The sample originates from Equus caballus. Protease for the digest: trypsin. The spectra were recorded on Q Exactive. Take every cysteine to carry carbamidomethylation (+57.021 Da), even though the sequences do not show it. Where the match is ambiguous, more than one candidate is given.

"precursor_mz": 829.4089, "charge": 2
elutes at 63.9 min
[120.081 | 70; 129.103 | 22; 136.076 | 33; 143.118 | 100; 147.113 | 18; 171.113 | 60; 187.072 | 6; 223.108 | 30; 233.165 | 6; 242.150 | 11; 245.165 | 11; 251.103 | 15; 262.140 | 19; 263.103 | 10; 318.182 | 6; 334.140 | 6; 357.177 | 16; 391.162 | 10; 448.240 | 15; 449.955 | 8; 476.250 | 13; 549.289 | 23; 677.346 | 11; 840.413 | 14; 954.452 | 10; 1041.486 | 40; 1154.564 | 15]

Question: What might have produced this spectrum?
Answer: GIADFLSNYQTSVDK
Probability correct: 99%

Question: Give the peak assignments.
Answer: imm(F) at 120.08; y1-H2O at 129.10; imm(Y) at 136.08; a2 at 143.12; y1 at 147.11; b2 at 171.11; int(AD) at 187.07; b3 at 242.15; y2 at 262.14; int(DF) at 263.10; int(ADF) at 334.14; b4 at 357.18; y4 at 448.24; y5 at 549.29; y6 at 677.35; y7 at 840.41; y8 at 954.45; y9 at 1041.49; y10 at 1154.56